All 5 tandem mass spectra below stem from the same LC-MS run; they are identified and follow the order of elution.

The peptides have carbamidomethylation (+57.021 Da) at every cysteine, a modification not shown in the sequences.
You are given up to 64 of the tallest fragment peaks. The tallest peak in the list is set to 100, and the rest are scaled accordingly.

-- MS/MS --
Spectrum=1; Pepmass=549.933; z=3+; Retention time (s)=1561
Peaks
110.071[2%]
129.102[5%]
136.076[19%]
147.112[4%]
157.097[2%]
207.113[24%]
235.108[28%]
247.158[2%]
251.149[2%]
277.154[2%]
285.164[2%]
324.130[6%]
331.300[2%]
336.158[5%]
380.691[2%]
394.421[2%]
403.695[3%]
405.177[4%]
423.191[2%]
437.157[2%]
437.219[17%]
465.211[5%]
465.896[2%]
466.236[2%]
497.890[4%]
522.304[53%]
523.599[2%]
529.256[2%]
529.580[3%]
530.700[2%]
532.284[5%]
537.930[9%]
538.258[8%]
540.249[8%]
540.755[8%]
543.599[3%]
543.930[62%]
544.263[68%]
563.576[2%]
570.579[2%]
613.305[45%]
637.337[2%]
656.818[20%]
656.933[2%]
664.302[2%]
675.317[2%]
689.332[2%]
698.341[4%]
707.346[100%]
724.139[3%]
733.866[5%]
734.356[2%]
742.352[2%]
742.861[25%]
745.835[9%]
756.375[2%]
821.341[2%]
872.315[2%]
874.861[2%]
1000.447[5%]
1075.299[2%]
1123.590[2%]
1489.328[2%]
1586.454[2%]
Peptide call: YATSPKPNNSYMFK, 0.99
Formula: C75H110N18O22S
Fragment annotation:
- 707.346: y12^2
- 544.263: precursor-NH3^3
- 543.930: precursor-H2O^3
- 613.305: y10^2
- 235.108: b2
- 742.861: y13^2
- 207.113: a2
- 656.818: y11^2
- 136.076: imm Y
- 336.158: b3
- 733.866: y13-H2O^2
- 129.102: y1-H2O
- 1000.447: y8
- 405.177: b4-H2O
- 698.341: y12-H2O^2
- 147.112: y1
- 277.154: y2-NH3
- 423.191: b4
- 734.356: y13-NH3^2
- 675.317: y5

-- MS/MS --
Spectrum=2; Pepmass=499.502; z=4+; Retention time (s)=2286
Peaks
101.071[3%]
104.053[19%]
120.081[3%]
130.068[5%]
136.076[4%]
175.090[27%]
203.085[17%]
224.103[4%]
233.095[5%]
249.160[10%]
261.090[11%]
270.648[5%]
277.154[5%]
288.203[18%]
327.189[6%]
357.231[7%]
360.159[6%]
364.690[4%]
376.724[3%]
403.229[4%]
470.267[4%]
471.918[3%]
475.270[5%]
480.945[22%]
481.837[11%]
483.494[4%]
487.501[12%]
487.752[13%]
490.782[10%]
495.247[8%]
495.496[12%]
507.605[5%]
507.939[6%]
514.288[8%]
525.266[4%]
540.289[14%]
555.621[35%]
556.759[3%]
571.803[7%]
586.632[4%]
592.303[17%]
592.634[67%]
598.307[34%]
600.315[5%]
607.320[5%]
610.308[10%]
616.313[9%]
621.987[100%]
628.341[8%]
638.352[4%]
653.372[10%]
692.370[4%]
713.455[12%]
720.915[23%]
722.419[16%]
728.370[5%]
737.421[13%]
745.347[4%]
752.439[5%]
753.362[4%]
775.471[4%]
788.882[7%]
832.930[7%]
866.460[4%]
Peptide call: MAQGSHQIDFQVLHDLR, 0.99
Formula: C86H135N27O26S
Fragment annotation:
- 621.987: y16^3
- 555.621: y14^3
- 598.307: y15^3
- 175.090: a2
- 104.053: imm M
- 288.203: y2
- 203.085: b2
- 540.289: y4
- 495.496: precursor-NH3^4+i
- 653.372: y5
- 514.288: y8^2
- 495.247: precursor-NH3^4
- 628.341: y10^2
- 832.930: y14^2
- 571.803: y9^2
- 327.189: y5^2
- 507.939: y12^3+i
- 752.439: y6
- 507.605: y12^3
- 270.648: y4^2
- 403.229: y3
- 692.370: y11^2
- 101.071: imm Q
- 120.081: imm F
- 376.724: y6^2

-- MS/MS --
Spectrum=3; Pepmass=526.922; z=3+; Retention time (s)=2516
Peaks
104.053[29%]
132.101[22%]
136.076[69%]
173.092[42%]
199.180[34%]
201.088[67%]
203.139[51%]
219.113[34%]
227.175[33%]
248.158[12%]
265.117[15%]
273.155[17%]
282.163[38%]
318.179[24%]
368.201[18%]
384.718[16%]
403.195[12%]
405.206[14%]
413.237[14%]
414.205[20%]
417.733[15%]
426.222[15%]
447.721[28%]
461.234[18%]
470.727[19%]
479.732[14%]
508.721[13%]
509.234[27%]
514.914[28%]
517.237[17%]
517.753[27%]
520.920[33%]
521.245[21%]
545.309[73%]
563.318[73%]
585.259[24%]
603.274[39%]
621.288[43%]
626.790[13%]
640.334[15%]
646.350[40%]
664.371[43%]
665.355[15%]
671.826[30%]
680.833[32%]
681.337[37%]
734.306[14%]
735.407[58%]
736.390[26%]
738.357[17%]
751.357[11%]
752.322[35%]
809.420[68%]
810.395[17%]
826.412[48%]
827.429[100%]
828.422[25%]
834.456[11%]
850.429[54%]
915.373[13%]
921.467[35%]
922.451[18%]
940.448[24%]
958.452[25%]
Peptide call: AESFSVMYTPFATK, 0.90
Formula: C73H107N15O22S
Fragment annotation:
- 827.429: y7
- 545.309: y5-H2O
- 563.318: y5
- 136.076: imm Y
- 809.420: y7-H2O
- 201.088: b2
- 664.371: y6
- 621.288: b6
- 173.092: a2
- 646.350: y6-H2O
- 603.274: b6-H2O
- 282.163: y5^2
- 681.337: y12-NH3^2
- 752.322: b7
- 219.113: internal FA
- 520.920: precursor-H2O^3
- 680.833: y12-H2O^2
- 104.053: imm M
- 958.452: y8
- 940.448: y8-H2O
- 521.245: precursor-NH3^3
- 470.727: y8-H2O^2
- 810.395: y7-NH3
- 273.155: y5-H2O^2
- 265.117: internal YT
- 734.306: b7-H2O
- 405.206: y7-H2O^2
- 479.732: y8^2
- 248.158: y2

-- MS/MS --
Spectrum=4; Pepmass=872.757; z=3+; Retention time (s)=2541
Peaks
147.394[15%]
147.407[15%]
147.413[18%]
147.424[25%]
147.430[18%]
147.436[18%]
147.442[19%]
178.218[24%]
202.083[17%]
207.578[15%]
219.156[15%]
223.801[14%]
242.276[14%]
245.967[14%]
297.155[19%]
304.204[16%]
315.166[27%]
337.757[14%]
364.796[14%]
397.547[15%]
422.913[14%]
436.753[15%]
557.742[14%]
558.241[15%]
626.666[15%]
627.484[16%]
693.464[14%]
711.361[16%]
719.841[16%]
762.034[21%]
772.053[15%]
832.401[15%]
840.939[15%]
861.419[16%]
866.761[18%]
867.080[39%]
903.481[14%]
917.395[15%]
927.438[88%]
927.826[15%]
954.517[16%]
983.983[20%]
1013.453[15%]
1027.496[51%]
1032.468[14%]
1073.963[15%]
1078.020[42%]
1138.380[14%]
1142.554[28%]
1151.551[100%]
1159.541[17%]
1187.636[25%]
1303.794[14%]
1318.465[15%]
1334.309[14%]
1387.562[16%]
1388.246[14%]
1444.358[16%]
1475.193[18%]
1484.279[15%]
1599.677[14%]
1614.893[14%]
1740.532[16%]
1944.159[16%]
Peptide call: NSIFTSLPANDHSSFTTSAGTYLGK, 0.90
Formula: C115H174N30O40
Fragment annotation:
- 1151.551: y22^2
- 927.438: y18^2
- 1027.496: y20^2
- 1078.020: y21^2
- 867.080: precursor-NH3^3
- 1142.554: b11-H2O
- 315.166: b3
- 983.983: y19^2
- 297.155: b3-H2O
- 866.761: precursor-H2O^3
- 202.083: b2

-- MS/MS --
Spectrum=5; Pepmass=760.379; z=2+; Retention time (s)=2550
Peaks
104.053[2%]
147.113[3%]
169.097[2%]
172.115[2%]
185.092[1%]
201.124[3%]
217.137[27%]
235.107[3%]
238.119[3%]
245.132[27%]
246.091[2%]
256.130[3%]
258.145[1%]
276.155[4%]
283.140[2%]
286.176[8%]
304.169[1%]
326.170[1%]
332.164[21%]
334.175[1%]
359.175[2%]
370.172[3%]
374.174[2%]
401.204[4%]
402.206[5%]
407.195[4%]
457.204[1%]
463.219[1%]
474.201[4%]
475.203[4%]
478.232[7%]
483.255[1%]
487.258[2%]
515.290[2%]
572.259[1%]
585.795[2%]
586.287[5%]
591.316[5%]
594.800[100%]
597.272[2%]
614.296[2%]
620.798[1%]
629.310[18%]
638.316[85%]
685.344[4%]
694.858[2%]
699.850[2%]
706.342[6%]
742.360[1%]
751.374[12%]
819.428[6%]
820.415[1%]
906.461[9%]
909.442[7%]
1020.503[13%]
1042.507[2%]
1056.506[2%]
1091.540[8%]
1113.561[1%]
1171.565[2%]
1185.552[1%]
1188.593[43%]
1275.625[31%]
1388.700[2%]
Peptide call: MLSPANSLDIAMEK, 0.99
Formula: C64H110N16O22S2
Fragment annotation:
- 594.800: y11^2
- 638.316: y12^2
- 1188.593: y11
- 1275.625: y12
- 245.132: b2
- 217.137: a2
- 332.164: b3
- 629.310: y12-H2O^2
- 1020.503: y9
- 751.374: precursor-H2O^2
- 906.461: y8
- 1091.540: y10
- 478.232: y4
- 706.342: y6
- 819.428: y7
- 586.287: y11-NH3^2
- 591.316: y5
- 407.195: y3
- 276.155: y2
- 370.172: internal SPAN
- 238.119: internal SPA-H2O
- 147.113: y1
- 201.124: internal LS
- 256.130: internal SPA
- 169.097: internal PA
- 1388.700: y13
- 283.140: internal PAN
- 585.795: y11-H2O^2
- 694.858: y13^2
- 1171.565: y11-NH3
- 614.296: b6
- 104.053: imm M
- 597.272: b6-NH3
- 185.092: internal SP
- 304.169: a3
- 1113.561: b11
- 483.255: internal PANSL
- 258.145: y2-H2O

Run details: Fragmentation used: HCD. The peptides are synthetic standards.